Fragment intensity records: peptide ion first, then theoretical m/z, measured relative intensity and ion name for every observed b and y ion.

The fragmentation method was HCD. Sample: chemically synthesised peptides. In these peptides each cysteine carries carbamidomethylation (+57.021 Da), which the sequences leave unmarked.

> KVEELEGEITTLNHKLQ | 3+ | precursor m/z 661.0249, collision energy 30
147.076	283	y1
228.171	149	b2
260.160	91	y2
263.161	20	y4++
320.182	33	y5++
357.213	104	b3
364.695	27	b6++
376.724	89	y6++
388.255	189	y3
393.206	36	b7++
427.248	176	y7++
457.727	107	b8++
477.772	290	y8++
486.256	74	b4
514.269	57	b9++
525.314	201	y4
534.314	175	y9++
564.793	196	b10++
599.340	207	b5
627.346	99	y11++
639.357	319	y5
691.867	99	y12++
728.383	219	b6
748.409	145	y13++
752.441	187	y6
785.404	213	b7
797.410	54	b14++
812.931	120	y14++
853.489	312	y7
861.457	214	b15++
877.452	341	y15++
914.447	999	b8
917.999	158	b16++
926.986	200	y16++
954.537	453	y8
1027.531	320	b9
1067.621	66	y9
1128.578	46	b10
1229.626	47	b11
1253.685	77	y11
1382.727	44	y12

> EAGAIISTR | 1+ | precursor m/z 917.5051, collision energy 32
175.119	574	y1
329.146	703	b4
363.199	189	y3
442.230	999	b5
555.314	272	b6
660.404	128	y6
788.462	579	y8

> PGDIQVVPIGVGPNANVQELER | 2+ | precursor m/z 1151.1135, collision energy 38
155.081	125	b2
175.119	203	y1
270.108	849	b3
383.193	294	b4
417.246	71	y3
511.251	553	b5
546.288	36	y4
610.320	429	b6
709.388	92	b7
773.415	57	y6
958.495	47	y8
1169.591	99	y10
1226.612	218	y11
1382.702	205	y13
1495.786	61	y14
1592.839	999	y15
1691.907	184	y16
1790.976	52	y17

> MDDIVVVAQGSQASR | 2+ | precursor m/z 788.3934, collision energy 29
175.119	57	y1
247.075	55	b2
262.151	43	y2
333.188	52	y3
362.102	618	b3
461.247	56	y4
475.186	311	b4
548.279	78	y5
574.254	339	b5
605.300	379	y6
673.323	174	b6
733.359	370	y7
772.391	33	b7
804.396	915	y8
843.428	27	b8
903.464	939	y9
1002.533	999	y10
1101.601	553	y11
1214.685	24	y12
1329.712	14	y13

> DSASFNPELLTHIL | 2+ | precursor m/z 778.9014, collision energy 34
132.102	29	y1
203.066	391	b2
245.186	98	y2
274.103	263	b3
361.135	364	b4
382.245	614	y3
468.282	139	y8++
483.293	447	y4
508.204	43	b5
525.303	18	y9++
596.377	257	y5
622.247	39	b6
709.461	196	y6
838.503	69	y7
935.556	999	y8
1049.599	237	y9
1196.667	112	y10
1283.699	86	y11

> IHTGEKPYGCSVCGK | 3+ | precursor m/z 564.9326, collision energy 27
147.113	33	y1
204.134	38	y2
251.150	357	b2
352.198	44	b3
364.165	35	y3
463.740	15	b8++
514.220	67	y9++
550.265	19	y5
578.268	48	y10++
665.316	15	b12++
671.300	157	y12++
710.296	16	y6
721.824	999	y13++
767.317	62	y7
790.353	33	y14++
930.381	15	y8
1027.434	134	y9

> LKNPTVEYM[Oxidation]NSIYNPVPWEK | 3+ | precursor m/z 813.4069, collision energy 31
147.113	65	y1
242.186	125	b2
276.155	97	y2
356.229	149	b3
378.208	49	y6++
462.235	58	y3
473.256	12	b8++
546.773	15	b9++
559.287	999	y4
647.311	53	b11++
653.398	60	b6
658.356	24	y5
755.409	368	y6
782.441	25	b7
869.452	138	y7
945.504	25	b8
1032.515	260	y8
1092.539	20	b9
1145.599	84	y9
1232.631	22	y10
1293.614	23	b11
1406.698	23	b12

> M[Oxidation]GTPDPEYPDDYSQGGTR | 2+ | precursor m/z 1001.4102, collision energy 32
175.119	24	y1
205.064	593	b2
306.112	267	b3
333.188	11	y3
390.210	46	y4
518.192	54	b5
518.268	26	y5
548.239	37	y10++
605.300	48	y6
629.770	90	y11++
742.818	320	y13++
744.287	24	b7
768.363	213	y7
800.332	15	y14++
848.858	124	y15++
883.390	141	y8
899.382	28	y16++
907.350	35	b8
998.417	51	y9
1095.470	999	y10
1258.533	264	y11
1387.576	38	y12
1397.520	11	b12
1484.629	635	y13
1599.656	26	y14
1696.708	171	y15

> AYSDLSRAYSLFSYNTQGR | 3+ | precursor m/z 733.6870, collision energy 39
175.119	426	y1
232.140	334	y2
235.108	407	b2
322.140	61	b3
360.199	180	y3
437.167	41	b4
461.247	312	y4
543.272	17	y9++
575.290	575	y5
738.353	488	y6
781.889	46	y13++
793.384	159	b7
825.385	999	y7
864.421	110	b8
881.947	307	y15++
939.461	112	y16++
972.453	456	y8
982.977	463	y17++
1027.484	78	b9
1064.508	25	y18++
1085.537	92	y9
1114.516	256	b10
1172.569	113	y10
1227.600	186	b11
1335.633	46	y11
1374.669	26	b12
1406.670	68	y12

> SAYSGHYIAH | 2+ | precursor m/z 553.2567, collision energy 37
156.077	999	y1
159.076	218	b2
227.114	360	y2
302.130	15	b6++
320.664	141	y5++
322.140	67	b3
340.198	170	y3
349.174	94	y6++
392.690	198	y7++
409.172	13	b4
466.193	4	b5
474.222	107	y8++
503.261	239	y4
509.741	29	y9++
603.252	115	b6
640.320	69	y5
697.342	90	y6
766.315	113	b7
784.374	167	y7
879.400	34	b8
947.437	47	y8
950.437	12	b9
1018.474	4	y9

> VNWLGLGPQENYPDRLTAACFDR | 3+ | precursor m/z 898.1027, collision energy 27
175.119	97	y1
214.119	190	b2
400.198	394	b3
513.282	57	b4
570.303	31	b5
661.320	97	y11++
799.873	58	y13++
864.394	78	y14++
870.429	104	b15++
976.950	340	y16++
1005.460	812	y17++
1062.002	187	y18++
1090.513	999	y19++
1147.055	289	y20++
1240.095	87	y21++

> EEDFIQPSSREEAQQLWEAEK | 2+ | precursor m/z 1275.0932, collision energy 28
147.113	37	y1
276.155	114	y2
347.193	432	y3
374.119	49	b3
476.235	346	y4
521.188	184	b4
634.272	187	b5
662.314	452	y5
762.330	170	b6
775.398	204	y6
887.898	131	b15++
894.432	252	y15++
903.457	116	y7
944.440	117	b16++
958.461	250	y16++
1015.003	53	y17++
1037.479	101	b17++
1088.537	999	y18++
1102.000	126	b18++
1102.553	237	y9
1137.519	133	b19++
1146.051	240	y19++
1202.040	200	b20++
1210.572	134	y20++
1231.595	38	y10
1447.634	54	b12
1646.729	41	b14
1787.856	52	y15

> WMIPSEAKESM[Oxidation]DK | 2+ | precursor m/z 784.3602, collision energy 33
147.113	38	y1
262.140	22	y2
318.127	999	b2
431.211	86	b3
496.207	96	y4
520.732	77	y9++
569.258	389	y10++
625.250	87	y5
625.800	107	y11++
824.382	77	y7
953.424	35	y8
1040.456	94	y9
1137.509	612	y10
1250.593	36	y11